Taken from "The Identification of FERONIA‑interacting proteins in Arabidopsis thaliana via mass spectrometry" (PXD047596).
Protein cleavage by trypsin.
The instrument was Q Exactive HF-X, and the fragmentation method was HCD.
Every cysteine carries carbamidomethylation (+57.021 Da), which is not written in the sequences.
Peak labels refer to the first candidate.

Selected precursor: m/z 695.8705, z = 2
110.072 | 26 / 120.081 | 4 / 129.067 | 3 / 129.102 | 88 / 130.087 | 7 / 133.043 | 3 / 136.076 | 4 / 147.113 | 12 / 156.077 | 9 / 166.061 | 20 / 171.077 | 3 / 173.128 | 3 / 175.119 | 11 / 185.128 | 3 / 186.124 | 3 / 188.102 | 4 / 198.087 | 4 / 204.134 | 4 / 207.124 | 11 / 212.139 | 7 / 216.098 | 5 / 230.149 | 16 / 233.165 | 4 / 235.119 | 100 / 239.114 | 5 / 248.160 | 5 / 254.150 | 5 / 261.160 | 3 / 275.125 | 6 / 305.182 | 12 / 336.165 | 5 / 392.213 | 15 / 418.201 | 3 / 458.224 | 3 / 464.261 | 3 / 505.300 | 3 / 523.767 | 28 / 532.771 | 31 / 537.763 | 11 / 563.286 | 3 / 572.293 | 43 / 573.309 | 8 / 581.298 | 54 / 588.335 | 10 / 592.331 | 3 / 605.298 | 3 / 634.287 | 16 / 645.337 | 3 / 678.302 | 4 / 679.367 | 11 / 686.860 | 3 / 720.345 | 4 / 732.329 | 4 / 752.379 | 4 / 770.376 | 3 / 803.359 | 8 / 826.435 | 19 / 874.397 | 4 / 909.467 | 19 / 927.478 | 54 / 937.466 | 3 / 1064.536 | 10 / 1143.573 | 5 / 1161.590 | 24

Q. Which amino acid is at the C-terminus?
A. K = lysine.

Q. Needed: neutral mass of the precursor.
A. The calculation (m/z − 1.00728) × 2 returns 1389.726 Da.

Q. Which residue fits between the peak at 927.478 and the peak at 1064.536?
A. Taking the difference yields 137.058, in agreement with histidine (H), residue mass 137.059.

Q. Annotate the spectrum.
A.
* 147.113 = y1
* 248.160 = y2
* 305.182 = y3
* 392.213 = y4
* 505.300 = y5
* 592.331 = y6
* 679.367 = y7
* 826.435 = y8
* 927.478 = y9
* 1064.536 = y10
* 532.771 = y10(2+)
* 1161.590 = y11
* 581.298 = y11(2+)
* 230.149 = b2
* 464.261 = b4
* 1143.573 = b11
* 572.293 = b11(2+)
* 129.102 = y1-18
* 130.087 = y1-17
* 909.467 = y9-18
* 523.767 = y10-18(2+)
* 212.139 = b2-18
* 563.286 = b11-18(2+)
* 686.860 = precursor-18(2+)
* 207.124 = int. PH-28
* 235.119 = int. PH
* 239.114 = int. HT
* 336.165 = int. PHT
* 110.072 = imm H
* 120.081 = imm F

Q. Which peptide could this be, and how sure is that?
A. TKPHTFSSISGTK [almost certain, 99%]

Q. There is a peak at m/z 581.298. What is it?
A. The identity of the m/z 581.298 peak is y11(2+): the last 11 residues (PHTFSSISGTK), charge 2+.

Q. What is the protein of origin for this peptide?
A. Prohibitin-3, mitochondrial (PHB3, O04331), residues 76 to 88.

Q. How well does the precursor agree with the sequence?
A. The error is +0.9 ppm, given a calculated m/z of 695.8699.